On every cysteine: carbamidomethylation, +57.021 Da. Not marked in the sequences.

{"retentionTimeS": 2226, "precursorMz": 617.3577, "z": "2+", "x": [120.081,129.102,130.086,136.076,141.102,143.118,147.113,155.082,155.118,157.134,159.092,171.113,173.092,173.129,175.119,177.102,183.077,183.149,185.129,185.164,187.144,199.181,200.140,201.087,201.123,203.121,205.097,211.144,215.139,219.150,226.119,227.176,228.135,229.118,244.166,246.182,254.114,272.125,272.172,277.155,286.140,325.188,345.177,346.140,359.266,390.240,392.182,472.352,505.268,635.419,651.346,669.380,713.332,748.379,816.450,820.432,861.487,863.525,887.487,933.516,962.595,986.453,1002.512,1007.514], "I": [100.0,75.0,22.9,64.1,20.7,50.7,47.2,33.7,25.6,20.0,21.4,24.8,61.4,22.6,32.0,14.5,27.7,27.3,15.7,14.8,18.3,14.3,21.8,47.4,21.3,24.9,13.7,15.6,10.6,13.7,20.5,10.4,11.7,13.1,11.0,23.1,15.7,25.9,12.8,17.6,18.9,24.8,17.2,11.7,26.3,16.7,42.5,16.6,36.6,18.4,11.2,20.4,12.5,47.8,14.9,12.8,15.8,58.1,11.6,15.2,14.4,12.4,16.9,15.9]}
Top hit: EAAVDLYIIVK
Chance of being right: 0.99
Modified residues: none
Elemental formula: C58H96N12O17
Calculated mass: 1232.7016 Da
Error: -0.6 ppm
Cleavages seen: 8 of 10
Order not fixed by the main ion series: E1-A2, D5-L6
Identified fragments: y1 (147.113) | y2 (246.182) | y3 (359.266) | y4 (472.352) | y5 (635.419) | y7 (863.525) | y8 (962.595) | b2 (201.087) | b3 (272.125) | y1-H2O (129.102) | y1-NH3 (130.086) | b2-H2O (183.077) | b3-H2O (254.114) | a2 (173.092) | int. AVD (286.140) | int. LYI (390.240) | int. DLY (392.182) | int. DLYI (505.268) | immonium Y (136.076)

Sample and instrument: For digestion, trypsin was used. Precursors were fragmented using HCD; instrument: Q Exactive HF.